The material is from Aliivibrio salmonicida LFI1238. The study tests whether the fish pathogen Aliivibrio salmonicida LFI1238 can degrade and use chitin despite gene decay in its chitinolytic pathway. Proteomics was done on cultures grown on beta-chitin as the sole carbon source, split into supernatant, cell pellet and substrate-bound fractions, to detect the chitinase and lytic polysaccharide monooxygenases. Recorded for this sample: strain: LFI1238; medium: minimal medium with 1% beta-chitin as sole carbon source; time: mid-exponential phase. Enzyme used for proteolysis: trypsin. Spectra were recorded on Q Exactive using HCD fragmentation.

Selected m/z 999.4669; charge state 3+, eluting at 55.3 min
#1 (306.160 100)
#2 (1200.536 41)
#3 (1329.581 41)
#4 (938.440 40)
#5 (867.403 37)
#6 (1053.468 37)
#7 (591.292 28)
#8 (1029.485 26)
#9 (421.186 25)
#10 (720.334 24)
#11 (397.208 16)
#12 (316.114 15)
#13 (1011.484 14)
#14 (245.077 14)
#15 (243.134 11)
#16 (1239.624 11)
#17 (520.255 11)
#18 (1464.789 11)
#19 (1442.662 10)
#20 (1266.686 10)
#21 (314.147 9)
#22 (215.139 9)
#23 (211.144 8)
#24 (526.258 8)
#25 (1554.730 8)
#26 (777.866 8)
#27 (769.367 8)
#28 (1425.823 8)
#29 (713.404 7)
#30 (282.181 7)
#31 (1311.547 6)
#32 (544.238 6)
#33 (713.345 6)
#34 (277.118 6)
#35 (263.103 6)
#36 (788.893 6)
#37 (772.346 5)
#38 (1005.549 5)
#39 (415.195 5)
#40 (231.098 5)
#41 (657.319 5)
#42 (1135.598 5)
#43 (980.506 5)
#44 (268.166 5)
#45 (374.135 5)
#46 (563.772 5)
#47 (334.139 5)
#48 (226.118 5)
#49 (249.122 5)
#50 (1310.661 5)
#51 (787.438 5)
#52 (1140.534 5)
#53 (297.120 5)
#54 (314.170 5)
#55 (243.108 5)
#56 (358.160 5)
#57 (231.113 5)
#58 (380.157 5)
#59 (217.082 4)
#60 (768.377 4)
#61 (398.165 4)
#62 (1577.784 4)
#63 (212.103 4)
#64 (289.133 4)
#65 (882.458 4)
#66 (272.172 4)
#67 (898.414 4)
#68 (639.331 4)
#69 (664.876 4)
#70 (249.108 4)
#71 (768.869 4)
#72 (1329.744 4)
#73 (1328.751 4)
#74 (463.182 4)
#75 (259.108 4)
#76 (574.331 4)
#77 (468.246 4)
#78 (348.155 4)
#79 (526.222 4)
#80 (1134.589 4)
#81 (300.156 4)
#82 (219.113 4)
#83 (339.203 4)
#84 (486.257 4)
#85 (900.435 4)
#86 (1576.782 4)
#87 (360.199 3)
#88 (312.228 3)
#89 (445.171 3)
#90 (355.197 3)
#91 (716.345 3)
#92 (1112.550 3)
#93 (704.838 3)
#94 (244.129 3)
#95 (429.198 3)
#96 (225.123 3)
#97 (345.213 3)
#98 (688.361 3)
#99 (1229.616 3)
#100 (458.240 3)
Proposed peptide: ANQTELDKEPIADEIEFDAFEAVDMR (secure)
Monoisotopic mass: 2995.3757 Da | Error: +1.1 ppm | Share of listed intensity explained: 76% | Backbone bonds with an ion: 22 of 25 | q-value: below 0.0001 | Taxon: Aliivibrio salmonicida | Residues whose order the peaks leave open: A1-Q3, M25-R26
Identified fragments:
306.160 y2
421.186 y3
520.255 y4
591.292 y5
720.334 y6
867.403 y7
938.440 y8
1053.468 y9
1200.536 y10
1329.581 y11
1442.662 y12
314.147 b3
415.195 b4
544.238 b5
657.319 b6
772.346 b7
900.435 b8
1029.485 b9
563.772 b10 2+
1239.624 b11
1310.661 b12
713.345 b13 2+
1554.730 b14
777.866 b14 2+
289.133 y2-NH3
297.120 b3-NH3
398.165 b4-NH3
526.222 b5-H2O
704.838 b13-NH3 2+
768.869 b14-H2O 2+
211.144 internal PI
215.139 internal EL-CO
217.082 internal DE-CO
219.113 internal AF
225.123 internal EL-H2O
231.098 internal TE
243.108 internal NQ
243.134 internal EL
244.129 internal DK
245.077 internal DE
249.122 internal EF-CO
259.108 internal EF-H2O
263.103 internal FD
277.118 internal EF
282.181 internal PIA
300.156 internal IAD
316.114 internal ADE
334.139 internal FDA
348.155 internal AFE
355.197 internal KEP
358.160 internal ELD
397.208 internal PIAD
429.198 internal IADE
463.182 internal EFDA
486.257 internal ELDK
639.331 internal PIADEI